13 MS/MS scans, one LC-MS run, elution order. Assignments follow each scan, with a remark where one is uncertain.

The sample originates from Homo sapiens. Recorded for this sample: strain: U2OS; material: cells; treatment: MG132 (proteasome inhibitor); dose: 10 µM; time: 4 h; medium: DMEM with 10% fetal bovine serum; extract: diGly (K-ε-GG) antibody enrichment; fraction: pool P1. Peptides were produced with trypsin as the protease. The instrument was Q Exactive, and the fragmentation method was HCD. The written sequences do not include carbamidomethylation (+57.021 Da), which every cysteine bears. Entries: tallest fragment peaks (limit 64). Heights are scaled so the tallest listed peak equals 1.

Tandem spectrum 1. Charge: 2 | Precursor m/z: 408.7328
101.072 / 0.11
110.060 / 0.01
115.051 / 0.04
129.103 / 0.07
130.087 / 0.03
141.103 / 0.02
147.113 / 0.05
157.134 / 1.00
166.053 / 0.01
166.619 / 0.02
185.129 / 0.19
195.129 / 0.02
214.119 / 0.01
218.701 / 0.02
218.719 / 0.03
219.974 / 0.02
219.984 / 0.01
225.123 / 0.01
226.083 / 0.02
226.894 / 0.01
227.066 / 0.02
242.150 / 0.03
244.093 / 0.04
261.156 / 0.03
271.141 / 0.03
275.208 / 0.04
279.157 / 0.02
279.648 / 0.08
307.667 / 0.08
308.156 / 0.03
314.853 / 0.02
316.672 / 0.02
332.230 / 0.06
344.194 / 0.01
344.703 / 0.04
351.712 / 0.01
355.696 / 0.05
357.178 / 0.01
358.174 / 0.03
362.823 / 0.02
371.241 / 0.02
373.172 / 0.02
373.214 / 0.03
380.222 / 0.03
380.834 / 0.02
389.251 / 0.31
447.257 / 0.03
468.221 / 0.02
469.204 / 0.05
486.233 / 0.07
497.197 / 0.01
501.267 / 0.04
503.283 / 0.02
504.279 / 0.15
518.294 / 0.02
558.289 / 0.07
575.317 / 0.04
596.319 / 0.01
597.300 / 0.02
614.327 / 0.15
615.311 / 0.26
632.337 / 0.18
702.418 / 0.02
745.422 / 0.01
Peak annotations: y1 = 147.113; y2 = 275.208; y3 = 389.251; y5 = 575.317; y6 = 632.337; y6++ = 316.672; b2 = 185.129; b3 = 242.150; b4 = 357.178; y1-H2O = 129.103; y1-NH3 = 130.087; y3-H2O = 371.241; y5-NH3 = 558.289; y5-H2O++ = 279.157; y5-NH3++ = 279.648; y6-H2O = 614.327; y6-NH3 = 615.311; y6-H2O++ = 307.667; y6-NH3++ = 308.156; a2 = 157.134; AGD internal = 244.093
First choice: IAGDANKK, 70% or AIGDANKK, 10%
The order of two neighbouring residues is in doubt.

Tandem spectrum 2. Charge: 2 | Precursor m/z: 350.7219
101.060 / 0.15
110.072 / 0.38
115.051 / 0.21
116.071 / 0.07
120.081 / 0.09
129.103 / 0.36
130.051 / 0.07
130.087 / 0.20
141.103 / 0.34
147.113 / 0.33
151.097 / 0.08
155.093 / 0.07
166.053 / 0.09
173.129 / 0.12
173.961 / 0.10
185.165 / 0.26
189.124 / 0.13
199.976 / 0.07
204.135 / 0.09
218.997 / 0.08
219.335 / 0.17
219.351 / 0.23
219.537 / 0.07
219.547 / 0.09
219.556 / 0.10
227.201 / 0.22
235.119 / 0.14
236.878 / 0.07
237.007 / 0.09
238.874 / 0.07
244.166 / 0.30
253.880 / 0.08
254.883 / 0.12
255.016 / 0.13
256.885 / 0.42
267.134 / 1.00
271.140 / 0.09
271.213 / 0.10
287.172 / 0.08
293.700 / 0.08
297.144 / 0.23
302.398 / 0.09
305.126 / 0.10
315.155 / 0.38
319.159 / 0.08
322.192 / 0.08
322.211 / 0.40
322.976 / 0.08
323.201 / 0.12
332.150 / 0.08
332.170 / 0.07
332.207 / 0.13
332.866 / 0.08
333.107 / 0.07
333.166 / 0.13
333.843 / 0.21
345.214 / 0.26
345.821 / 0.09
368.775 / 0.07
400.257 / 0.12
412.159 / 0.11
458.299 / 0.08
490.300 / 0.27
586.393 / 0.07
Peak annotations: no ion series assigned
First choice: unknown

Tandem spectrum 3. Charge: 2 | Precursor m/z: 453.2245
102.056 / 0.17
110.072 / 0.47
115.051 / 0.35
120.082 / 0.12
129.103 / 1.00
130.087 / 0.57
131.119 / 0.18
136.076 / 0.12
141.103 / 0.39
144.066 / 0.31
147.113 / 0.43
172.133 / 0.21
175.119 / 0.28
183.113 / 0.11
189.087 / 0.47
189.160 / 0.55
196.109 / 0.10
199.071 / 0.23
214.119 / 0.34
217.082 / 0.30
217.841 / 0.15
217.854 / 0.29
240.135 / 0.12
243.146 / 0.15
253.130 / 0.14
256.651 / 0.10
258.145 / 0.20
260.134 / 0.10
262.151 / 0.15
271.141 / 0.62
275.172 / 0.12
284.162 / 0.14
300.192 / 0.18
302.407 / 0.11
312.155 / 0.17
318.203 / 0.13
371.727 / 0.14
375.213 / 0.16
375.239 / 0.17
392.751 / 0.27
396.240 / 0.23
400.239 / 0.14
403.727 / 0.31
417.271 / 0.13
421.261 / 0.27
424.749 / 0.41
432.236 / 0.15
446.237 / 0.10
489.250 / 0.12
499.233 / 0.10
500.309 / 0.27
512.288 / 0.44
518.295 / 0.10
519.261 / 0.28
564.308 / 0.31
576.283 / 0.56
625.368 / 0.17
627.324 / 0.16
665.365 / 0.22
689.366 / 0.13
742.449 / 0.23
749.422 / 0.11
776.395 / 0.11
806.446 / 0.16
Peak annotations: y1 = 147.113; y2 = 275.172; y4 = 519.261; y4++ = 260.134; y5 = 576.283; y6 = 689.366; b2 = 217.082; y1-H2O = 129.103; y1-NH3 = 130.087; y2-NH3 = 258.145; y6-CH4SO = 625.368; b2-H2O = 199.071; b3-H2O = 312.155; a2 = 189.087
First choice: DTLGPM[+15.9949]QK, 90%

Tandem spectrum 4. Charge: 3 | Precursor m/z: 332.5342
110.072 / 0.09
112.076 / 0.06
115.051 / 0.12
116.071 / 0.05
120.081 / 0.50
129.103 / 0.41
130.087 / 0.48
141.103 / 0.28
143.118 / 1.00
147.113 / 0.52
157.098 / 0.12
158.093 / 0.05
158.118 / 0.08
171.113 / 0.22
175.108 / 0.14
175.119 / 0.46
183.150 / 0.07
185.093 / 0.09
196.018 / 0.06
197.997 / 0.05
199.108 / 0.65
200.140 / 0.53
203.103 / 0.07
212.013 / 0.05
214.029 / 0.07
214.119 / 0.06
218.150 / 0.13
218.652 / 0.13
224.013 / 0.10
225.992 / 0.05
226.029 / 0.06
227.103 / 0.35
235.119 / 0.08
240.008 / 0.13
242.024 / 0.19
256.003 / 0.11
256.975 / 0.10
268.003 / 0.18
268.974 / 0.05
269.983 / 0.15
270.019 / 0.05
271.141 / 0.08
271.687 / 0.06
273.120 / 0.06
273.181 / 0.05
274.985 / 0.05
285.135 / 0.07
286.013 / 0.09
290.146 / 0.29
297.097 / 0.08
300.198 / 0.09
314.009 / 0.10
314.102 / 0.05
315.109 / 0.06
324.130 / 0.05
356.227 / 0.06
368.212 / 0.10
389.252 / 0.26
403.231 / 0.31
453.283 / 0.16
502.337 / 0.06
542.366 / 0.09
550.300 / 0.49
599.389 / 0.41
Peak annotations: y1 = 147.113; y2 = 389.252; y3 = 502.337; y4 = 599.389; y4++ = 300.198; b2 = 171.113; y1-H2O = 129.103; y1-NH3 = 130.087; a2 = 143.118; PLK[+114.0429] internal = 453.283
First choice: AVPEPLK[+114.0429]K, 80%

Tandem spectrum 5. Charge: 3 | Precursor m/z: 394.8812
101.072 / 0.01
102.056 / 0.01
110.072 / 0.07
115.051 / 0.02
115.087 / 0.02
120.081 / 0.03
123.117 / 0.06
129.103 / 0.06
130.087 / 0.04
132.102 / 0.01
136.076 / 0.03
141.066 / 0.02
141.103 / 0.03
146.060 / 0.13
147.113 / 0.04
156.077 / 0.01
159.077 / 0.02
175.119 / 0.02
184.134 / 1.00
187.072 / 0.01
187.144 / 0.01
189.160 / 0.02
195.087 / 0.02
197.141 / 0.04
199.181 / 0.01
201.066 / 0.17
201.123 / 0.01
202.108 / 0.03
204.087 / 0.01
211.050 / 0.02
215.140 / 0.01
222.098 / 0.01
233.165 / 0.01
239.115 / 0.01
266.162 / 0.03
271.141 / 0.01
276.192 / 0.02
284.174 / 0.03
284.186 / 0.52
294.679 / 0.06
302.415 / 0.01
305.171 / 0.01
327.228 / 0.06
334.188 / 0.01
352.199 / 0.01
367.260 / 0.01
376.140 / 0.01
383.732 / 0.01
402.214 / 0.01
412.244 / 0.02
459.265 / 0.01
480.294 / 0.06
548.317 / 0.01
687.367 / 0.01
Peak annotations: no ion series assigned
First choice: unassigned

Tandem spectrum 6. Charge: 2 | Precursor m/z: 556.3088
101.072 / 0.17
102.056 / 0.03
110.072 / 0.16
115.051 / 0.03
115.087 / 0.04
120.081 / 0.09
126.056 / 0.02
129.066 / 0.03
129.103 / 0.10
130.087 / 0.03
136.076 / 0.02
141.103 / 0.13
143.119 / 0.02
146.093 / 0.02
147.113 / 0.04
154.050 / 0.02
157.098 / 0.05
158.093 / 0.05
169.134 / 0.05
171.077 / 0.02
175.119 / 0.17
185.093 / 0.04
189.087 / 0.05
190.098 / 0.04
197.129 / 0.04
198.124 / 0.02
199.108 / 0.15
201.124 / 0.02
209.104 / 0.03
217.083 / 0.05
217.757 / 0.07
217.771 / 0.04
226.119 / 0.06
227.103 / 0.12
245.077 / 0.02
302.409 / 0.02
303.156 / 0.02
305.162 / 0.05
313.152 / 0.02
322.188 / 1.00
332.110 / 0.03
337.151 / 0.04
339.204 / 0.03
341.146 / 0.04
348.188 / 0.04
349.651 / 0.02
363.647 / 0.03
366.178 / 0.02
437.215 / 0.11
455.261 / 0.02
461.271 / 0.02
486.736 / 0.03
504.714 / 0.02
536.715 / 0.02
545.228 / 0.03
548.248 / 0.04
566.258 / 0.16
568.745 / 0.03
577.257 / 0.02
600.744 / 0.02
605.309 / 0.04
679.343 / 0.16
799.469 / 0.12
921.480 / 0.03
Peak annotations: y1 = 147.113; y3 = 348.188; y4 = 461.271; y7 = 799.469; b2 = 185.093; b3 = 313.152; y1-H2O = 129.103; y1-NH3 = 130.087; y8-H2O++ = 455.261; a2 = 157.098; immonium Q = 101.072
First choice: SPQPQLLSNK, 60%

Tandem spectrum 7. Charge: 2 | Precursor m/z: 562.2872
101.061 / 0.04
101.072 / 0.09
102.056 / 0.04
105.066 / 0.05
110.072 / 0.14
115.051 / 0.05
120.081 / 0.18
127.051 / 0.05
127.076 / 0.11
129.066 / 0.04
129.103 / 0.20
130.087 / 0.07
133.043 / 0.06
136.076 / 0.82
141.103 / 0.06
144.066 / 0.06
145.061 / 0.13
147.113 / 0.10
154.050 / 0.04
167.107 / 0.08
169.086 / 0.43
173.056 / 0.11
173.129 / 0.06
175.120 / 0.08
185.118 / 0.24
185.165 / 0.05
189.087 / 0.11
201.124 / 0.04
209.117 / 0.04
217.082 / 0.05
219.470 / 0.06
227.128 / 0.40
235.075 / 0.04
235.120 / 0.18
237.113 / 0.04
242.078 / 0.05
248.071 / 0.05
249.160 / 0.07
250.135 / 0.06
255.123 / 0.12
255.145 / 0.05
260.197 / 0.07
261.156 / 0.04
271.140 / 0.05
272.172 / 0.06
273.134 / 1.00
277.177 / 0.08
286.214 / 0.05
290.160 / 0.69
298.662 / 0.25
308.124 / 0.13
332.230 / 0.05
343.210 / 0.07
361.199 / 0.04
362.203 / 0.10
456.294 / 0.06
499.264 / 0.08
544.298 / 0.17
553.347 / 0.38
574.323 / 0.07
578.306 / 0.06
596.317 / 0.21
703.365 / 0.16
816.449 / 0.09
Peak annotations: y1 = 147.113; y2 = 260.197; y5 = 574.323; y6 = 703.365; y7 = 816.449; b2 = 145.061; b3 = 308.124; y1-H2O = 129.103; y1-NH3 = 130.087; b2-H2O = 127.051; immonium E = 102.056; immonium Y = 136.076
First choice: SGYIEANELK, 90%

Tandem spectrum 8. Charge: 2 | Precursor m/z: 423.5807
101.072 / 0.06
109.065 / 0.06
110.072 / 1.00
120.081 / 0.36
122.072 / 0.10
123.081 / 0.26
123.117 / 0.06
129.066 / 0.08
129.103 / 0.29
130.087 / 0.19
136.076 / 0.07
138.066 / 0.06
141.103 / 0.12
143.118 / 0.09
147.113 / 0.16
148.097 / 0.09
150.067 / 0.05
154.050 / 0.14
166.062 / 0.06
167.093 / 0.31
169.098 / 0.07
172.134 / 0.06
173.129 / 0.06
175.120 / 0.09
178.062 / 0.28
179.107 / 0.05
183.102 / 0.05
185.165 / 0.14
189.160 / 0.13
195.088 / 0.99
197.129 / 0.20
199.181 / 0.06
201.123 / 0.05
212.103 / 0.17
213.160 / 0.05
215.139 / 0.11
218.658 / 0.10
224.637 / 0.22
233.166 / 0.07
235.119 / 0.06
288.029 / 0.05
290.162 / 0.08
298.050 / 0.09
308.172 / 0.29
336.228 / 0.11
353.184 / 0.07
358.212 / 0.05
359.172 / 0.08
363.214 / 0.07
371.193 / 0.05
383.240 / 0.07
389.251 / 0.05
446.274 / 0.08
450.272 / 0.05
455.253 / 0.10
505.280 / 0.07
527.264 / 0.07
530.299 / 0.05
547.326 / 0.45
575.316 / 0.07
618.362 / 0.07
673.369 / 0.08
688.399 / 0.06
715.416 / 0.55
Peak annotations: no ion series assigned
First choice: no reliable match

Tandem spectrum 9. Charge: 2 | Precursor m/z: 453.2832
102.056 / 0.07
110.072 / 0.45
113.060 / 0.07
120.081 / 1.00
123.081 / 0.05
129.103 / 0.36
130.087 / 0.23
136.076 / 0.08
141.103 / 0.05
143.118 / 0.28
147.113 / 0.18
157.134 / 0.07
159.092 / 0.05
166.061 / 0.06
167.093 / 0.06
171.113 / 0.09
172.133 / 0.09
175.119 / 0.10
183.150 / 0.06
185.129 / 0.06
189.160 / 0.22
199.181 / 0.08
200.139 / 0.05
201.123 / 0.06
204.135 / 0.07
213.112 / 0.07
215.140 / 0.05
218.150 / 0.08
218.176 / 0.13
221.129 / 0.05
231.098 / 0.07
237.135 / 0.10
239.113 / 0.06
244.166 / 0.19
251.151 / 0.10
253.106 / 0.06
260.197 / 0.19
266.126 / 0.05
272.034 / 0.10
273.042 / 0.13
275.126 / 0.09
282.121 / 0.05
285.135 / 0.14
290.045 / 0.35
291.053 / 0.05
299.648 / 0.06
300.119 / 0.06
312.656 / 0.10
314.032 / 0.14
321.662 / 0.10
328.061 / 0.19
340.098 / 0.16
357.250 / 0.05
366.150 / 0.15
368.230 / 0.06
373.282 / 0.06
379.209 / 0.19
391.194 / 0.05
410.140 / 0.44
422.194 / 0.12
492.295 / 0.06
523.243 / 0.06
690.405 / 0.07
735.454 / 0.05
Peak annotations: y1 = 147.113; y2 = 260.197; y3 = 357.250; y6 = 735.454; y6++ = 368.230; b2 = 171.113; y1-H2O = 129.103; y1-NH3 = 130.087; a2 = 143.118; immonium H = 110.072
First choice: AVLHQPLK, 40%

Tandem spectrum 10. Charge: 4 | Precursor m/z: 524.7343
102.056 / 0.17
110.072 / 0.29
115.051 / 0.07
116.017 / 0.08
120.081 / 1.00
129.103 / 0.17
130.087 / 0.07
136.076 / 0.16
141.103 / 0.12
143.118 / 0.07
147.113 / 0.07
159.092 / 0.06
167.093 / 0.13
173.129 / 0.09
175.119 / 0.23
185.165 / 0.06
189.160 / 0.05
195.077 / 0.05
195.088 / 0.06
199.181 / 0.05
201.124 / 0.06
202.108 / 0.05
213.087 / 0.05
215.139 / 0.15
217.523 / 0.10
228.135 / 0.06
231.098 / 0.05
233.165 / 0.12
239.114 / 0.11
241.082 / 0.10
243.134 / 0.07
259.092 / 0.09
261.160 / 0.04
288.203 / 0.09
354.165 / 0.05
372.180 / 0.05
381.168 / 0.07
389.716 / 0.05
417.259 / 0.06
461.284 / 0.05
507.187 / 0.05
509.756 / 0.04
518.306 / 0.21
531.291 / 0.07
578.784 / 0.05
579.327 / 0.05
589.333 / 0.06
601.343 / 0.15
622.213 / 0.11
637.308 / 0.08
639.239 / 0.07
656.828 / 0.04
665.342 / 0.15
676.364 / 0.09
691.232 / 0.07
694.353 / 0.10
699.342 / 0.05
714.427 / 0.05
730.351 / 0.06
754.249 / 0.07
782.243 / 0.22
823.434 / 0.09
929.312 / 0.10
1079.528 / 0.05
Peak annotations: y1 = 175.119; y2 = 417.259; y3 = 518.306; y4 = 665.342; y5++ = 389.716; b2 = 259.092; y4-CH4SO = 601.343; y5-CH4SO = 714.427; y7-H2O++ = 509.756; b2-H2O = 241.082; b4-H2O = 507.187; b5-H2O = 622.213; b6-H2O = 782.243; b7-H2O = 929.312; a1 = 102.056; a2 = 231.098; LE-CO internal = 215.139; FL-CO internal = 233.165; LE internal = 243.134; FL internal = 261.160; LEE-H2O internal = 354.165; LEE internal = 372.180; immonium H = 110.072; immonium F = 120.081
First choice: EEEHDCFLEEIM[+15.9949]TK[+114.0429]R, 90%

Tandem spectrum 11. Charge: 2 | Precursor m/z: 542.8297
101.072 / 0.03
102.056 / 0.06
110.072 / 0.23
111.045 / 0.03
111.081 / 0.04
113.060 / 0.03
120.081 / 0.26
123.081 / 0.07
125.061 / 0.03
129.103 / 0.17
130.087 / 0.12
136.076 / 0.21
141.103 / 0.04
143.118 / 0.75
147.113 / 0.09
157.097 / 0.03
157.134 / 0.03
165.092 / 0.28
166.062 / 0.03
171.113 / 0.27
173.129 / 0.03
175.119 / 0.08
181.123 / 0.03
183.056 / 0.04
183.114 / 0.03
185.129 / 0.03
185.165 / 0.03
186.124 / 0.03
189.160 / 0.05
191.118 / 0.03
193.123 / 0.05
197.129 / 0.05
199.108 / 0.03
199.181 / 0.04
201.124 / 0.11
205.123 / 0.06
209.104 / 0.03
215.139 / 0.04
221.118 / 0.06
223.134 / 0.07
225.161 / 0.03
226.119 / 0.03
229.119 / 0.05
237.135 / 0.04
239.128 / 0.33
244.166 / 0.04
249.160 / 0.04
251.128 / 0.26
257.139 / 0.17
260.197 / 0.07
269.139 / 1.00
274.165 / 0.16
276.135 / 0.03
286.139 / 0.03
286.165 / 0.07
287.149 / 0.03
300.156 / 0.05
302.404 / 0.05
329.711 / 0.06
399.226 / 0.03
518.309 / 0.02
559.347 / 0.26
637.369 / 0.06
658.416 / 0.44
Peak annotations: no ion series assigned
First choice: no confident match

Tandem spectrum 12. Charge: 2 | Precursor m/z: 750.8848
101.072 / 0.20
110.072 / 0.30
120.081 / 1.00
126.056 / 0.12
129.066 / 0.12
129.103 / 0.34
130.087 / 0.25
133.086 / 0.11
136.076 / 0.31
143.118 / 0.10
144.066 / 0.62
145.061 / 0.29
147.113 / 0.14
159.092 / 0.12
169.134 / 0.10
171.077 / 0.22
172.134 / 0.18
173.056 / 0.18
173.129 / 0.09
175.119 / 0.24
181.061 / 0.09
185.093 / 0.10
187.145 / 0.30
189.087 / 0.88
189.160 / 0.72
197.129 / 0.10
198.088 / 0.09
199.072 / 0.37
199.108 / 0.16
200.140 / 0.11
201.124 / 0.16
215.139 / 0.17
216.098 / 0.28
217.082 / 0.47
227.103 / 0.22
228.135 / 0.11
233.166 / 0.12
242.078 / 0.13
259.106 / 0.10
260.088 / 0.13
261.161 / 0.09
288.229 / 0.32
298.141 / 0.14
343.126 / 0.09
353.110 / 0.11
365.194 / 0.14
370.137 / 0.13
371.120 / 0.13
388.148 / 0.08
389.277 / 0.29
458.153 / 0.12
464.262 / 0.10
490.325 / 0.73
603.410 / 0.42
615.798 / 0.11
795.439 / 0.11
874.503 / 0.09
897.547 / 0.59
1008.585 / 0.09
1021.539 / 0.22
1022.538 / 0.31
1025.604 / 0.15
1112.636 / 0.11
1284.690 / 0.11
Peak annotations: no ion series assigned
First choice: no peptide assigned

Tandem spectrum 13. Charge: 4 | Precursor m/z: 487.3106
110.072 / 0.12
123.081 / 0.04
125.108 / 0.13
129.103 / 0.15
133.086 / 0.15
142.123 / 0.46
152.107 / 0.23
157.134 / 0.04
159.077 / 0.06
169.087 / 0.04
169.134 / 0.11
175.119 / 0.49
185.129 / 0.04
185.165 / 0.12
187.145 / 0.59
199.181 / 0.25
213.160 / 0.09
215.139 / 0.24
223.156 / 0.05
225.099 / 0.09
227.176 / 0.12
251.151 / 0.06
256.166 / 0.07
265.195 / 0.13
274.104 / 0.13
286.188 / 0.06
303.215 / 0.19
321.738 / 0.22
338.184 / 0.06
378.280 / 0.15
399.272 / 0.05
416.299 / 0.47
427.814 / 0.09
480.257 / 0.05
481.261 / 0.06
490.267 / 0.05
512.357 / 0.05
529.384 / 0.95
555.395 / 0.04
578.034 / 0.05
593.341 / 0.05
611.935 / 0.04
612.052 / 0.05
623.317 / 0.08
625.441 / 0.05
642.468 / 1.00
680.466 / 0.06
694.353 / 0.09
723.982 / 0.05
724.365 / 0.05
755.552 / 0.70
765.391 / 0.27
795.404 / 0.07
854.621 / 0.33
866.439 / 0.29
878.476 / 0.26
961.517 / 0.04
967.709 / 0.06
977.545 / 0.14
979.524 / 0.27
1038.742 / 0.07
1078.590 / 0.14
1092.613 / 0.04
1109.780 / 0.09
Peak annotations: no ion series assigned
First choice: none found